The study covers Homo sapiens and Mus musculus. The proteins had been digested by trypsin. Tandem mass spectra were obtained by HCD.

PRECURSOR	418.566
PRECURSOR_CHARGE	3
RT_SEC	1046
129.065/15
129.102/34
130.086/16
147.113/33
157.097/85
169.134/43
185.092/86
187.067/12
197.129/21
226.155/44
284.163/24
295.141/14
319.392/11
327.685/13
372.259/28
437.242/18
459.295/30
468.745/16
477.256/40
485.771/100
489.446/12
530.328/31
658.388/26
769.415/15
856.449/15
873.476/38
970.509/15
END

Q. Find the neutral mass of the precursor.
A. By the relation M = (m/z − 1.00728) × 3, M is 1252.676 Da.

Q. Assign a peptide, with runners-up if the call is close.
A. {"SPVPSQQASPKK": "99%"}

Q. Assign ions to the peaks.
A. 129.102: y1-H2O; 130.086: y1-NH3; 147.113: y1; 157.097: a2; 169.134: int. PV-CO; 185.092: b2; 197.129: int. PV; 226.155: int. PK; 284.163: b3; 372.259: y3; 437.242: y8²⁺; 459.295: y4; 477.256: y9-NH3²⁺; 485.771: y9²⁺; 530.328: y5; 658.388: y6; 769.415: y7-NH3; 856.449: y8-NH3; 873.476: y8

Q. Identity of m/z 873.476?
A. Ion: y8. m/z: 873.476. Corresponds to the last 8 residues (SQQASPKK), charge 1+.

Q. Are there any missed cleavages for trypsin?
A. 1, namely after K11.

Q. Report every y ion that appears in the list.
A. y1, y3, y4, y5, y6, y8 and y9.

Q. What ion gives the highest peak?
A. m/z 485.771 corresponds to y9²⁺, i.e. the last 9 residues (PSQQASPKK), charge 2+.